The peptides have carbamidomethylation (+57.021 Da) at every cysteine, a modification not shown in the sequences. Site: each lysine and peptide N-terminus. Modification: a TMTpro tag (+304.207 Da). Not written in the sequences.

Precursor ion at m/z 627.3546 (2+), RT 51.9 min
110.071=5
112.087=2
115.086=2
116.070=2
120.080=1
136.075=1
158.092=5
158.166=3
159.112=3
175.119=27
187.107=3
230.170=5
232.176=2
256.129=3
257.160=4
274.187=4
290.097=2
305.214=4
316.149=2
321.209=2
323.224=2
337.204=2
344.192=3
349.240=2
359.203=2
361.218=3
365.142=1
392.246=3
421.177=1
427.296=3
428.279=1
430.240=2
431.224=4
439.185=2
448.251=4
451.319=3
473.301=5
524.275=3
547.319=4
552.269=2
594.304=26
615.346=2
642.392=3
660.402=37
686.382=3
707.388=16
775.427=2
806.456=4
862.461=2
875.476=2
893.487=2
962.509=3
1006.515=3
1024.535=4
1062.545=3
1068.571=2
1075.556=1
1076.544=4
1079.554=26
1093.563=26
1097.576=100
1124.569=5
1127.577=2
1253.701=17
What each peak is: y1 +R (175.119), y2 +V (274.187), y3 +S (361.218), y4 +S (448.251), y5 +V (547.319), y6 +I (660.402), y7 +D (775.427), y8 +S (862.461), b1 +S (392.246), b3 +SD (594.304), b4 +I (707.388), b5 +V (806.456), b6 +S (893.487), y1-NH3 (158.092), y2-NH3 (257.160), y3-NH3 (344.192), y4-H2O (430.240), y4-NH3 (431.224), y6-H2O (642.392), b6-H2O (875.476), b7-H2O (962.509), prec (1253.701), internal SDI (316.149), R-NH3 immonium (112.087), tag ion (305.214)
Candidate sequences:
- SSDIVSSVR | 0.99
Elemental formula: C46[13C]7H93N13[15N]2O19
Precursor mass error: -0.1 ppm
Share of listed intensity explained: 42%
Bond coverage: 8 of 8
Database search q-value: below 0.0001
Protein match: GTPase-activating protein and VPS9 domain-containing protein 1 (Gapvd1, Q6PAR5)
Residues: 902-910
Taxon: Mus musculus
Precursor neutral mass: 1252.695 Da
Stretches of unproven order: none

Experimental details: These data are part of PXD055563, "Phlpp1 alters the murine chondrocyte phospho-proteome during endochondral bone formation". Organism of origin: Mus musculus. Experimental condition: material: chondrocytes; extract: total protein (unenriched); fraction: 09. The peptides result from digestion with trypsin. Spectrometer: Orbitrap Fusion Lumos.